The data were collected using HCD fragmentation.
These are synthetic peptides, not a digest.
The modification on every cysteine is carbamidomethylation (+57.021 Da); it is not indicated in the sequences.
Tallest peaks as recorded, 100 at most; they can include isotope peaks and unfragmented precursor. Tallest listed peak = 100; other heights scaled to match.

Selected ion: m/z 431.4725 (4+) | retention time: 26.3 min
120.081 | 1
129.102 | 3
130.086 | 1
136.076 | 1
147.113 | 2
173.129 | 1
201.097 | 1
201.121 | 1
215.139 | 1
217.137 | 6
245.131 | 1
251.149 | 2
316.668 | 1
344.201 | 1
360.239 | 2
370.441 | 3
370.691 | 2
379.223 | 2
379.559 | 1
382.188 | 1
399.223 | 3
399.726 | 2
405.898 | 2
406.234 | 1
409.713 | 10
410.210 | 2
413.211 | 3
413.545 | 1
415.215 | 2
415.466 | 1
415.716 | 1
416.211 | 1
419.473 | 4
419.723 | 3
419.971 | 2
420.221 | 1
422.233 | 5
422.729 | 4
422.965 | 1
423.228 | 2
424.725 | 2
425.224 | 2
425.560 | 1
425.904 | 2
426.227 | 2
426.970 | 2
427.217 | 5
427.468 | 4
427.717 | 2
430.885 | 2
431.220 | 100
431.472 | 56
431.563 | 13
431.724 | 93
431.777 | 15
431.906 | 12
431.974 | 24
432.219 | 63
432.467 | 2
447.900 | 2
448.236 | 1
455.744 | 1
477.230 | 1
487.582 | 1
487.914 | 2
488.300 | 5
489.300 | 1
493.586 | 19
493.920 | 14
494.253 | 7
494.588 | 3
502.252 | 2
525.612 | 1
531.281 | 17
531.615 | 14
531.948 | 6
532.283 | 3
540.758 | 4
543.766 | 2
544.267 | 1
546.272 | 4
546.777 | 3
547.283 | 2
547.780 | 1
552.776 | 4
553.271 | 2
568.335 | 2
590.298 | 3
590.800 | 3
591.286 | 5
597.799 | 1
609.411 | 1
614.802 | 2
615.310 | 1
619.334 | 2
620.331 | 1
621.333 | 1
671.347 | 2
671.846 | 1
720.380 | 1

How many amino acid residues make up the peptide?
Residues: 14.

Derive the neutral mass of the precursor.
Take the m/z, subtract 1.00728, multiply what remains by 4, and you get 1721.861 Da.

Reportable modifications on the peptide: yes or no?
No modification to report.

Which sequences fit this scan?
* MLHLHGWQTMQGRK	99%

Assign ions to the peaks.
147.113 y_1, 360.239 y_3, 488.300 y_4, 619.334 y_5, 720.380 y_6, 424.725 y_7^2, 546.272 y_9^2, 614.802 y_10^2, 410.210 y_10^3, 671.347 y_11^2, 447.900 y_11^3, 493.586 y_12^3, 370.441 y_12^4, 531.281 y_13^3, 245.131 b_2, 382.188 b_3, 316.668 b_5^2, 502.252 b_8^2, 552.776 b_9^2, 129.102 y_1-H2O, 130.086 y_1-NH3, 416.211 y_7-NH3^2, 543.766 b_9-H2O^2, 217.137 a_2, 426.970 p-H2O^4, 427.217 p-NH3^4, 431.472 p^4, 251.149 int LH, 494.253 int LHGW, 370.691 y_12^4 13C, 427.468 p-NH3^4 13C, 427.717 p-NH3^4 13C2, 431.724 p^4 13C, 431.974 p^4 13C2, 448.236 y_11^3 13C, 489.300 y_4 13C, 493.920 y_12^3 13C, 531.615 y_13^3 13C, 531.948 y_13^3 13C2, 532.283 y_13^3 13C3, 544.267 b_9-H2O^2 13C, 546.777 y_9^2 13C, 547.283 y_9^2 13C2, 547.780 y_9^2 13C3, 671.846 y_11^2 13C